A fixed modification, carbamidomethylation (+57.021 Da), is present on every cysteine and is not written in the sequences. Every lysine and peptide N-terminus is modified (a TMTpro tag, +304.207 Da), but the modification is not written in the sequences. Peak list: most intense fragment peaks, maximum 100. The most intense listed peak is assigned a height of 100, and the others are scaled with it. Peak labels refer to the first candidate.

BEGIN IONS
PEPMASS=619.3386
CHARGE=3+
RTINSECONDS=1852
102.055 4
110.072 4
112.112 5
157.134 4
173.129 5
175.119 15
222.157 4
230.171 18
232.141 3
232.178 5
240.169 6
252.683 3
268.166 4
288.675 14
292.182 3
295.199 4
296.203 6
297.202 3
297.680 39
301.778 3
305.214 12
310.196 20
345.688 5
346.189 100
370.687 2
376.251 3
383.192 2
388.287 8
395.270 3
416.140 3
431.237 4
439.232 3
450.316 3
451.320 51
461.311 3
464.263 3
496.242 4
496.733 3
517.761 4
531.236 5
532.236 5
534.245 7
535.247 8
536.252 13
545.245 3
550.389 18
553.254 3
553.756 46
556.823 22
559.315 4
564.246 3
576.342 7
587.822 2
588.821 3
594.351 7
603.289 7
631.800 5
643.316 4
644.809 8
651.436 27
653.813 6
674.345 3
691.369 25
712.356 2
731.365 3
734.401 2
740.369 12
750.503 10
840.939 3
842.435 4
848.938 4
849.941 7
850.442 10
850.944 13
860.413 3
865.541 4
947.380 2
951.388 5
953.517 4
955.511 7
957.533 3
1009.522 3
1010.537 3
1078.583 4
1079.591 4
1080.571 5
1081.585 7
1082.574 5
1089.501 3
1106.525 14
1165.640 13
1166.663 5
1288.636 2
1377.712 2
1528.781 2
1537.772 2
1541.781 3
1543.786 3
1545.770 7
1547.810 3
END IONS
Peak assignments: 346.189 b3^2, 451.320 y1, 553.756 b7^2, 651.436 y3, 691.369 b3, 550.389 y2, 288.675 b2^2, 1165.640 y8, 305.214 whole tag, 750.503 y4, 644.809 b9-H2O^2, 576.342 b2, 603.289 b8^2, 653.813 b9^2, 496.242 b6^2, 102.055 imm(E), 559.315 b2-NH3, 674.345 b3-NH3, 731.365 b4-NH3, 416.140 N[Deamidated]GEN internal, 545.245 b7-NH3^2, 461.311 b1, 860.413 b5-NH3
Proposed peptide: RDN[Deamidated]GENDVTVK
Confidence: near certain
Molecular formula: C65[13C]14H132N18[15N]4O28
Precursor mass error: +0.4 ppm
Cleavages seen: 8 of 10
From protein: Probable cinnamyl alcohol dehydrogenase 9 (CAD9, P42734)
Organism: Arabidopsis thaliana

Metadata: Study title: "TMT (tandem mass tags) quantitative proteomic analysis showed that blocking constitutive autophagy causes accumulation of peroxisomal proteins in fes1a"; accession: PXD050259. The sample was obtained from Arabidopsis thaliana. Sample details: material: seedlings; medium: MS solid medium. The peptides result from digestion with trypsin. The fragmentation method was HCD, and the measurements were made on Q Exactive HF.